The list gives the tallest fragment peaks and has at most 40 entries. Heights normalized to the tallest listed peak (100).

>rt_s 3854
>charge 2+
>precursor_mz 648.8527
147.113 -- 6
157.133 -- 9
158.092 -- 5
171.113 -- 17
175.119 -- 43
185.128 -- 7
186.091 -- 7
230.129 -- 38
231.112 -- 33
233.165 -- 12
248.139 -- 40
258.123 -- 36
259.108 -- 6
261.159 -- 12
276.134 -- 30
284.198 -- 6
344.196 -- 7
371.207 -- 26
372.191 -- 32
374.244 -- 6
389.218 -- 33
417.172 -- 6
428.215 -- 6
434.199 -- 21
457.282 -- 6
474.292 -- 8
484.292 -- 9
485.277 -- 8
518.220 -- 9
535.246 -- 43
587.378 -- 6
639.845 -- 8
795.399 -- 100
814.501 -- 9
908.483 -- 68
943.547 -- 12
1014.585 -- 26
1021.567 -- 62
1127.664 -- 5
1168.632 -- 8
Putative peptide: QFLLFLTGSDR 0.99
Mods: none
Monoisotopic mass: 1295.6874 Da
Intensity explained: 75%
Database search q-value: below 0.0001
Protein: Probable E3 ubiquitin-protein ligase HERC4 (HERC4, Q5GLZ8)
Location: 986-996
Protein's organism: Homo sapiens
Residues whose order the peaks leave open: F5-L6, G8-D10
Interpreted peaks:
158.09,y1-NH3
175.12,y1
233.17,int. FL-CO
248.14,a2
258.12,b2-H2O
259.11,b2-NH3
261.16,int. FL
276.13,b2
371.21,b3-H2O
372.19,b3-NH3
374.24,int. FLL
389.22,b3
417.17,y4-NH3
434.20,y4
484.29,b4-H2O
485.28,b4-NH3
518.22,y5-NH3
535.25,y5
639.85,p-H2O++
795.40,y7
908.48,y8
1021.57,y9
1168.63,y10

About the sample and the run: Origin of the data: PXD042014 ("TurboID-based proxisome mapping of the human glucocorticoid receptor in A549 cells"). Sample origin: Homo sapiens. Proteins were subjected to digestion with trypsin. Mass spectrometer Q Exactive HF, fragmentation HCD.